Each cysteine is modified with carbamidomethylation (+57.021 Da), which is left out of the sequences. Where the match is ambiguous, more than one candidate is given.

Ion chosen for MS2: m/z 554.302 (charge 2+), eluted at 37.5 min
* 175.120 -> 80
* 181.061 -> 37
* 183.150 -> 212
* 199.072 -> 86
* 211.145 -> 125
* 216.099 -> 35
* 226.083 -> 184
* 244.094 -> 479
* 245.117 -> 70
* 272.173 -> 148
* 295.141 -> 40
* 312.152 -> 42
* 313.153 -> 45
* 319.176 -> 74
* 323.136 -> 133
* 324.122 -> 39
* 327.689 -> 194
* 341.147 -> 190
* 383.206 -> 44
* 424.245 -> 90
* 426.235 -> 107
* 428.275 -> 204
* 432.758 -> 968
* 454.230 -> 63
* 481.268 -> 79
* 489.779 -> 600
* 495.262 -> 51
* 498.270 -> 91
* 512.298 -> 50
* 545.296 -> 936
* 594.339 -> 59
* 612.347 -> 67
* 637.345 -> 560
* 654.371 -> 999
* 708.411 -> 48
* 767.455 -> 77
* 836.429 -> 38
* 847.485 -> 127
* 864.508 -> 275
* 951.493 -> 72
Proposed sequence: ENPLPERPR (99%)
Modifications: none; Formula: C47H78N16O15; Neutral mass: 1106.589 Da; Residues whose order the peaks leave open: P5-E6
Explained peaks: y1 175.120, y2 272.173, y3 428.275, y5 654.371, y5++ 327.689, y6 767.455, y7 864.508, y7++ 432.758, y8++ 489.779, b2 244.094, b3 341.147, b4 454.230, b7 836.429, y5-NH3 637.345, y5-NH3++ 319.176, y7-NH3 847.485, y7-NH3++ 424.245, y8-NH3++ 481.268, b2-H2O 226.083, b3-H2O 323.136, b3-NH3 324.122, a2 216.099, a3 313.153, a4 426.235, precursor-H2O++ 545.296, internal-PL-CO 183.150, internal-PL 211.145, internal-PER 383.206

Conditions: The sample comes from Homo sapiens. Method used for fragmentation: HCD.